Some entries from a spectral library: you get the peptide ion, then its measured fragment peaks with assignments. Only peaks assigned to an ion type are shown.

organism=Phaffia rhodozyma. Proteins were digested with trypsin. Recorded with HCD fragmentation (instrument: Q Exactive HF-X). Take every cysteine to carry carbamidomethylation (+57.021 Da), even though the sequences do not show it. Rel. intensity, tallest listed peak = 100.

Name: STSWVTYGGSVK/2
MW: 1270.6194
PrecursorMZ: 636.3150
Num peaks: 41
115.05 2 internal GG
129.10 10 y1-H2O
130.09 5 y1-NH3
136.08 3 immonium Y
147.11 9 y1
159.09 47 immonium W
161.09 20 a2
171.08 24 b2-H2O
189.09 20 b2
201.12 4 internal VT
226.12 8 internal GSV-H2O
244.13 2 internal GSV
246.12 23 internal SW-CO
246.18 5 y2
256.11 7 internal SW-H2O
258.11 28 b3-H2O
258.16 8 internal WV-CO
274.12 33 internal SW
276.12 5 b3
286.16 3 internal WV
333.21 5 y3
355.18 2 internal SWV-H2O
373.19 4 internal SWV
390.23 6 y4
429.25 2 y5-H2O
434.20 8 a4
444.19 15 b4-H2O
447.26 28 y5
462.20 4 b4
474.23 3 internal TSWV
490.25 3 y9-NH3++
533.27 5 y10-H2O++
543.26 4 b5-H2O
610.32 34 y6
693.36 5 y7-H2O
711.37 100 y7
792.42 6 y8-H2O
810.44 82 y8
996.51 23 y9
1065.53 3 y10-H2O
1083.55 27 y10
Chance of being right: 0.99